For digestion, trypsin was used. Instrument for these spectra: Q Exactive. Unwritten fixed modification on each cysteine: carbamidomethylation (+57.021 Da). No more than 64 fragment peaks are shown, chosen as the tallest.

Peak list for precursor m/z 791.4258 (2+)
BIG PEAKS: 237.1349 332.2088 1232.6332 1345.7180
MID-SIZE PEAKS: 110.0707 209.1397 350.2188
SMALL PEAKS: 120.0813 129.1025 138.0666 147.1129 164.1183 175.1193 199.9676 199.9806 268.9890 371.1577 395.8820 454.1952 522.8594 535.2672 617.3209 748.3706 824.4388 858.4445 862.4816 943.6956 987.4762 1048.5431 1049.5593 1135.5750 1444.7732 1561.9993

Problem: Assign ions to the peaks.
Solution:
y1 +R	175.1193
y5	535.2672
y8 +TIL	862.4816
y10 +GE	1048.5431
y11 +S	1135.5750
y12 +P	1232.6332
y13 +I	1345.7180
y14 +V	1444.7732
b2 +HV	237.1349
b3 +I	350.2188
b3-H2O	332.2088
a2	209.1397
internal PSGE	371.1577
immonium H	110.0707

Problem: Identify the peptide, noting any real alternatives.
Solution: HVIPSGETILMAGTR (high)

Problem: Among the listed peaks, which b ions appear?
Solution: b2 and b3.

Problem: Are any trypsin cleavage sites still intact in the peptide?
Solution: There are none.

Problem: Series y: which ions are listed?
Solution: y1, y5, y8, y10, y11, y12, y13 and y14.

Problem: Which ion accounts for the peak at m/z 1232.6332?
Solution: The peak at m/z 1232.6332 belongs to y12, i.e. the last 12 residues (PSGETILMAGTR), charge 1+.